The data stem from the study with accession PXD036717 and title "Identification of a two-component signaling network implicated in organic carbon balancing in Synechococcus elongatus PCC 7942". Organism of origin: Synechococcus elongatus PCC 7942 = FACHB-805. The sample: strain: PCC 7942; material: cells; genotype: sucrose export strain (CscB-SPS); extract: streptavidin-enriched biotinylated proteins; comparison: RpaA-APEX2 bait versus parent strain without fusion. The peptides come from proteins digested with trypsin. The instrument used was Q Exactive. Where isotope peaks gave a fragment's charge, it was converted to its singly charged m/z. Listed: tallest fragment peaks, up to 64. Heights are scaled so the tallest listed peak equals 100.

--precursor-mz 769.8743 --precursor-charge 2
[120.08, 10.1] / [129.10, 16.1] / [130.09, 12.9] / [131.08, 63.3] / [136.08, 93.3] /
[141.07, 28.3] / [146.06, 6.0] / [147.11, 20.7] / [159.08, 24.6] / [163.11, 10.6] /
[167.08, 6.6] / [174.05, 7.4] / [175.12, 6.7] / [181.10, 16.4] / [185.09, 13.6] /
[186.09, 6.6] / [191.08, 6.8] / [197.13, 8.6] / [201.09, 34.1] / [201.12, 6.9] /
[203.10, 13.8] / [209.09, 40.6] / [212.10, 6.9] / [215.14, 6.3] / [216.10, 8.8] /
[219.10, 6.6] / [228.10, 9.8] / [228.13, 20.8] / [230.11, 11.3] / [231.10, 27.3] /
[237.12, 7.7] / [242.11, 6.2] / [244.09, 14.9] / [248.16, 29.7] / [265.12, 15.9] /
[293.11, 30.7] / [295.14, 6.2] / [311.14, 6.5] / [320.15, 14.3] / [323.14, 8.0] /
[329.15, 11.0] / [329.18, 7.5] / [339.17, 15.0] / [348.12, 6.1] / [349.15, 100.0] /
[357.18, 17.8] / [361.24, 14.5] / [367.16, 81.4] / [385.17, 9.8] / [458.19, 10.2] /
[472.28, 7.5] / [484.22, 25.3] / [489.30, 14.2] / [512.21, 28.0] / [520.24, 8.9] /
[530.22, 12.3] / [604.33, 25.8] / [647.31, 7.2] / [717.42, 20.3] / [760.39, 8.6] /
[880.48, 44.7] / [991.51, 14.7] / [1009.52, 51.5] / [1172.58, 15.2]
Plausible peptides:
* [-17.0265]-QPGTYEYLDQITK [very strong]
PTMs: cyclisation to pyroglutamate on the N-terminus
Formula: C70H103N15O24
Calculated monoisotopic mass: 1537.7300 Da
Mass error: +2.6 ppm
Order not fixed by the main ion series: Q1-P2, G3-T4
Explained peaks: 147.11 = y1, 248.16 = y2, 361.24 = y3, 489.30 = y4, 604.33 = y5, 717.42 = y6, 880.48 = y7, 1009.52 = y8, 1172.58 = y9, 209.09 = b2, 367.16 = b4, 530.22 = b5, 129.10 = y1-H2O, 130.09 = y1-NH3, 472.28 = y4-NH3, 991.51 = y8-H2O, 191.08 = b2-H2O, 349.15 = b4-H2O, 512.21 = b5-H2O, 181.10 = a2, 339.17 = a4, 131.08 = internal GT-CO, 141.07 = internal GT-H2O, 159.08 = internal GT, 197.13 = internal IT-H2O, 215.14 = internal IT, 216.10 = internal DQ-CO, 237.12 = internal TY-CO, 244.09 = internal DQ, 265.12 = internal TY, 293.11 = internal YE, 357.18 = internal LDQ, 520.24 = internal YLDQ, 136.08 = imm(Y)